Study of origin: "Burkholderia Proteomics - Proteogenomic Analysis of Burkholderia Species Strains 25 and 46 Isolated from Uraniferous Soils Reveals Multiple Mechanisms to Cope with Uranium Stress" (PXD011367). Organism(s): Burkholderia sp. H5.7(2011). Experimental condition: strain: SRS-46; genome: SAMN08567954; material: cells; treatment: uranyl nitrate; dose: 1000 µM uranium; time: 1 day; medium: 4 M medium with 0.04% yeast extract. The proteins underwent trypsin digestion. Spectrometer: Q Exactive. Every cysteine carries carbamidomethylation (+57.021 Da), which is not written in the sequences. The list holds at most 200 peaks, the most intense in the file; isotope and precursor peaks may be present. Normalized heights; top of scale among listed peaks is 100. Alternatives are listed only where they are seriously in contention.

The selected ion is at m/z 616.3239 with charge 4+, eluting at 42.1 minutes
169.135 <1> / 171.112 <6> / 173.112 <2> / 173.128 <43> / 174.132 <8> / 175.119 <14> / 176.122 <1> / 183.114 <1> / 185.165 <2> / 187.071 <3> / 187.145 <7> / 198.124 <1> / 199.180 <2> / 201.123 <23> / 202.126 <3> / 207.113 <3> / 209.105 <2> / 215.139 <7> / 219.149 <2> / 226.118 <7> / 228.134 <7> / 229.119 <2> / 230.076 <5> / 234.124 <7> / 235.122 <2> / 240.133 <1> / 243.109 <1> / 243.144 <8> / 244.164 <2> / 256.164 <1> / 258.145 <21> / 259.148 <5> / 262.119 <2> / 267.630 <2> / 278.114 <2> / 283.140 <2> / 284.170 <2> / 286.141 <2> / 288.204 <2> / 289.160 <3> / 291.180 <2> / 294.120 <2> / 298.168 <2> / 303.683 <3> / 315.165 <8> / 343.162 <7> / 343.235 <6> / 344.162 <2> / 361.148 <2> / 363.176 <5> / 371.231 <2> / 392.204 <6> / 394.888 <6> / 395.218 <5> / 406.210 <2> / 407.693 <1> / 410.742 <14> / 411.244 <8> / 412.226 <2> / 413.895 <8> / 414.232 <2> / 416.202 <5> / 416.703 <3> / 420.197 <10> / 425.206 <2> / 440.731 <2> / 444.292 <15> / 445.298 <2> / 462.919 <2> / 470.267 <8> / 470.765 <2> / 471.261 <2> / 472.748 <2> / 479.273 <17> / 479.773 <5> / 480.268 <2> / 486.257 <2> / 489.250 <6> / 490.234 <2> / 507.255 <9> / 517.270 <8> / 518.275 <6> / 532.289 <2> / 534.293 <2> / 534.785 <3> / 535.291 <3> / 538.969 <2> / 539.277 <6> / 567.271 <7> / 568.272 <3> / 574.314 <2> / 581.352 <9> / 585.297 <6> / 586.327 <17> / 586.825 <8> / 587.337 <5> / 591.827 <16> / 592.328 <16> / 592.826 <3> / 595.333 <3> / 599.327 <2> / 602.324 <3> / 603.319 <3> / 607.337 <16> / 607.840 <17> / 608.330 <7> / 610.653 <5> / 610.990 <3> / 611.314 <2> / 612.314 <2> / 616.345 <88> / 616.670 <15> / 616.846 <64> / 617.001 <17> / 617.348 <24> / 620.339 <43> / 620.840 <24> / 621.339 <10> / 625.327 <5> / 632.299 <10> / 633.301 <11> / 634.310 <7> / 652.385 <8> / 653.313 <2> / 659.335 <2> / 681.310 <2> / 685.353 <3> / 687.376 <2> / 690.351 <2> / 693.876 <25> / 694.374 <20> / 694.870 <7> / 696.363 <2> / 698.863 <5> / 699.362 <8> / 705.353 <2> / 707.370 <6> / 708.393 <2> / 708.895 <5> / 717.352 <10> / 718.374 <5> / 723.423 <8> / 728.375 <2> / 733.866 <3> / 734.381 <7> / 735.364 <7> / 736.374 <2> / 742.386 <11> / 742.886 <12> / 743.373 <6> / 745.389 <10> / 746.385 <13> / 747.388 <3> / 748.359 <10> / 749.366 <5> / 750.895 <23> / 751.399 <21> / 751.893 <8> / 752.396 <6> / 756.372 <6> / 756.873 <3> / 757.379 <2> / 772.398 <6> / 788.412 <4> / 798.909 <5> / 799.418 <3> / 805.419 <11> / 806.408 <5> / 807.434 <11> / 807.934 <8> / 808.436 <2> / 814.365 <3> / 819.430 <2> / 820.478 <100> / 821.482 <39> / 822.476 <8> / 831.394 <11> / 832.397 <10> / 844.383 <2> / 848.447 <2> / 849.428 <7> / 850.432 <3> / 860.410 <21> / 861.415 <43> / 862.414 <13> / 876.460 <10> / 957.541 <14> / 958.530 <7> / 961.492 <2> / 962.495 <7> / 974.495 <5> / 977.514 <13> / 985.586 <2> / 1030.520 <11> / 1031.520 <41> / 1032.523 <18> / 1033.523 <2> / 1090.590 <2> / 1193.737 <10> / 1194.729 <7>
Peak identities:
175.119 y1
176.122 y1 M+1
187.145 int. TL-CO
198.124 int. PQ-CO
201.123 int. DI-CO
202.126 int. DI-CO M+1
209.105 int. AH
215.139 int. TL
226.118 int. PQ
228.134 int. LN
229.119 int. DI
230.076 b2
234.124 int. NF-CO
240.133 int. PAA
243.144 int. KN
262.119 int. NF
278.114 int. NY
283.140 int. GPQ
288.204 y2
291.180 y5^2+
315.165 a3
343.162 b3
363.176 int. PQH
394.888 y11^3+
395.218 y11^3+ M+1
406.210 int. KNY
410.742 y8^2+
411.244 y8^2+ M+1
413.895 y12^3+
414.232 y12^3+ M+1
416.202 b7-H2O^2+
416.703 b7-H2O^2+ M+1
420.197 int. GPQH
425.206 b7^2+
444.292 y4
445.298 y4 M+1
462.919 y13^3+
471.261 b4
472.748 b8-H2O^2+
479.273 y9^2+
479.773 y9^2+ M+1
507.255 int. KNYT
534.785 y10-NH3^2+
535.291 y10-NH3^2+ M+1
581.352 y5
585.297 b5
591.827 y11^2+
592.328 y11^2+ M+1
592.826 y11^2+ M+2
620.339 y12^2+
620.840 y12^2+ M+1
621.339 y12^2+ M+2
632.299 b11-NH3^2+
652.385 y6
685.353 y13-NH3^2+
693.876 y13^2+
694.374 y13^2+ M+1
694.870 y13^2+ M+2
707.370 y19^3+
723.423 y7
742.386 y14-NH3^2+
742.886 y14-NH3^2+ M+1
748.359 b6
749.366 b6 M+1
750.895 y14^2+
751.399 y14^2+ M+1
807.434 y15^2+
807.934 y15^2+ M+1
808.436 y15^2+ M+2
820.478 y8
821.482 y8 M+1
831.394 b7-H2O
832.397 b7-H2O M+1
861.415 b15-H2O^2+
957.541 y9
962.495 b8
Best candidate: (carb)-ADIKNYTLNFGPQHPAAHGVLR [low] or ADIK(carb)NYTLNFGPQHPAAHGVLR [very low]
Measured neutral mass: 2461.266 Da